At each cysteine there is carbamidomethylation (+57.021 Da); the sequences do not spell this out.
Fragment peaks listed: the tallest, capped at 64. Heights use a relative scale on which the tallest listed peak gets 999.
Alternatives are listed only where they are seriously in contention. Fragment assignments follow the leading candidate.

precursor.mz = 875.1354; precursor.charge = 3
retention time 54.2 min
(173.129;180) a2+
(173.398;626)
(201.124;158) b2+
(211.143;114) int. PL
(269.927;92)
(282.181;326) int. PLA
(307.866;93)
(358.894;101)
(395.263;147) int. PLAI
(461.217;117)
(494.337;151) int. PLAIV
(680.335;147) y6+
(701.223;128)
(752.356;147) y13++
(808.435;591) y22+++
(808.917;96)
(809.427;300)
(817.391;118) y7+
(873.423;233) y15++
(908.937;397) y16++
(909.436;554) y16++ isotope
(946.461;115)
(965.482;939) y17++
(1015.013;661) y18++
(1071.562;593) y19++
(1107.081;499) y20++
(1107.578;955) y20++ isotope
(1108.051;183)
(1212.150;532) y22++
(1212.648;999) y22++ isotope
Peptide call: VTPLAIVLAELMQNALEHGYGVER
ID confidence: strong
PTMs: none | Chemical formula: C117H191N31O35S | Share of listed intensity explained: 82% | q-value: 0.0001 | From protein: histidine kinase (pdtaS, A0A0D8FSW1) | Neutral mass: 2622.384 Da

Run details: The biological source of the sample is Ferrimicrobium acidiphilum DSM 19497. Recorded for this sample: run type: fraction series; strain: DSM 19497; material: cells; fraction: basic reverse phase fraction 10. Proteolysis was carried out with trypsin. The peptide ions were fragmented by HCD; the mass spectrometer was Orbitrap Fusion.